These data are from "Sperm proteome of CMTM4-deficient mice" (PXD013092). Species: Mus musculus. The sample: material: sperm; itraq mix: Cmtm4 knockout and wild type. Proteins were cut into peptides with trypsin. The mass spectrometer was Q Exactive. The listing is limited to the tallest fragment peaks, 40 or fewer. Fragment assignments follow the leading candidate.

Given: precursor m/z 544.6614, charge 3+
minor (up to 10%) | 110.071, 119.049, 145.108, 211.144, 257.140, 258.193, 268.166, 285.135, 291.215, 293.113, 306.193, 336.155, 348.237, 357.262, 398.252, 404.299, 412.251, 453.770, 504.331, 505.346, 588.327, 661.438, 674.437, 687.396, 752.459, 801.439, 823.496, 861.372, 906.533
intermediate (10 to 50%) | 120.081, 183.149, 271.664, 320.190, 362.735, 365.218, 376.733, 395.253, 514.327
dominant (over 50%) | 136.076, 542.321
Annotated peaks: 291.215 y1 | 404.299 y2 | 505.346 y3 | 661.438 y5 | 258.193 b1 | 588.327 b4 | 687.396 b5 | 801.439 b6 | 145.108 tag ion
Interpretation: [iTRAQ4plex]-IWSGVNVAGVTLK[iTRAQ4plex] (confidence 0.90)
Modified residues: an iTRAQ 4-plex tag on the N-terminus and an iTRAQ 4-plex tag on K13; Theoretical neutral mass: 1630.9650 Da; Mass error: -1.6 ppm; Explained intensity: 9%; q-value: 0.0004; Taxon: Mus musculus; Precursor neutral mass: 1630.962 Da; Residues the ladder does not order: W2-G4, V7-A8, G9-V10